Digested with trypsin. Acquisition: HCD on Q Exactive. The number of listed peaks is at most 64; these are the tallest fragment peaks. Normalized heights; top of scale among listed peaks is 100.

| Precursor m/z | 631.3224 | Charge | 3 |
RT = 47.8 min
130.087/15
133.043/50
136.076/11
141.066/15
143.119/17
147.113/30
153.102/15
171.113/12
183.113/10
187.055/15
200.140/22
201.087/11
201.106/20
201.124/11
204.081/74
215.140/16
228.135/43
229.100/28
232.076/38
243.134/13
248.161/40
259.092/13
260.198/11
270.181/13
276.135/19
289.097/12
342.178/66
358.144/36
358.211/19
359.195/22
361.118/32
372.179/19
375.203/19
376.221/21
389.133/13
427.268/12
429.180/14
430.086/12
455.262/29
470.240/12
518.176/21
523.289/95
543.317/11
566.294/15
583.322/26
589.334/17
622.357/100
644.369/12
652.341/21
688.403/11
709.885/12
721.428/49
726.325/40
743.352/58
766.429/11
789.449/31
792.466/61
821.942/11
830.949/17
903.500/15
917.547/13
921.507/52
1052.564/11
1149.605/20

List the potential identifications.
INNIQC(cam)PMEAVVFQTK
Estimated confidence: 99%

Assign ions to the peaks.
y(1)-NH3 = 130.09, Imm-C(cam) = 133.04, int AV-CO = 143.12, y(1) = 147.11, int AV = 171.11, a(2) = 200.14, int EA = 201.09, int PM-CO = 201.11, b(2) = 228.14, int PM = 229.10, y(2) = 248.16, int AVV = 270.18, int FQ = 276.14, int QC(cam) = 289.10, b(3) = 342.18, int PME = 358.14, y(3)-H2O = 358.21, y(3)-NH3 = 359.20, int VFQ = 375.20, y(3) = 376.22, int C(cam)PM = 389.13, a(4) = 427.27, int PMEA = 429.18, b(4) = 455.26, int NNIQ = 470.24, int C(cam)PME = 518.18, y(4) = 523.29, b(5)-NH3 = 566.29, b(5) = 583.32, y(5) = 622.36, y(6) = 721.43, b(6)-NH3 = 726.33, b(6) = 743.35, y(7) = 792.47, y(8)-H2O = 903.50, y(8) = 921.51, y(10) = 1149.61
Probable co-eluting peptide: C(cam)AELEEELKTVTNNLK [z=3] - b(2) = 232.08, y(2) = 260.20, b(3) = 361.12, y(5) = 589.33, y(6) = 688.40, y(7) = 789.45, y(8) = 917.55